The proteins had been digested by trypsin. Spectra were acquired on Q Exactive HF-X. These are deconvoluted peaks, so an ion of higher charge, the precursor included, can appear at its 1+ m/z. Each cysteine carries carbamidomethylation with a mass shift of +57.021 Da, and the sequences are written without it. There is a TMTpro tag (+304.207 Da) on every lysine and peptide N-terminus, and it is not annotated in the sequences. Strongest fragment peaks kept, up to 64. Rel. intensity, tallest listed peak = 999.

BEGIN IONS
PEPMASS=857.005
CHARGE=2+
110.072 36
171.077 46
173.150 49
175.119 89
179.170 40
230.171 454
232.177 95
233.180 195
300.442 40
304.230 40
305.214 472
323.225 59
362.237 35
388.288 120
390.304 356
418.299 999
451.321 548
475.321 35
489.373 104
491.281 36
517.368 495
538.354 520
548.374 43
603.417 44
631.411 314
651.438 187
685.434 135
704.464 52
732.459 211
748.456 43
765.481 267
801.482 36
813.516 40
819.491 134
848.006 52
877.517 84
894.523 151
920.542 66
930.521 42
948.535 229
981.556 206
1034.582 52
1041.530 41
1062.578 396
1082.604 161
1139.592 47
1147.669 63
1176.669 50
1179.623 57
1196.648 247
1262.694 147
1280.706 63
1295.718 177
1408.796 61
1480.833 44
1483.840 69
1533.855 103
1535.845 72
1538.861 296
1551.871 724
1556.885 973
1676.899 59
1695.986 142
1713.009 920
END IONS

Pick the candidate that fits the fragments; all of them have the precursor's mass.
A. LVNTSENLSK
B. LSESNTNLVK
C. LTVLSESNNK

The answer is A. The b and y ions that match come to 18 for A, 4 for B and 4 for C.

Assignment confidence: 99%
Fragment ions:
| m/z | ion |
|---|---|
| 418.299 | b1 |
| 1713.009 | parent |
| 451.321 | y1 |
| 538.354 | y2 |
| 517.368 | b2 |
| 305.214 | cleaved tag |
| 1062.578 | b7 |
| 390.304 | a1 |
| 631.411 | b3 |
| 765.481 | y4 |
| 1196.648 | y8 |
| 948.535 | b6 |
| 732.459 | b4 |
| 981.556 | y6 |
| 651.438 | y3 |
| 1295.718 | y9 |
| 1082.604 | y7 |
| 894.523 | y5 |
| 1262.694 | b9 |
| 819.491 | b5 |
| 489.373 | a2 |
| 920.542 | a6 |
| 1179.623 | y8-NH3 |
| 704.464 | a4 |
| 1034.582 | a7 |
| 848.006 | parent-H2O++ |
| 603.417 | a3 |
| 748.456 | y4-NH3 |
| 930.521 | b6-H2O |
| 801.482 | b5-H2O |
| 491.281 | y6++ |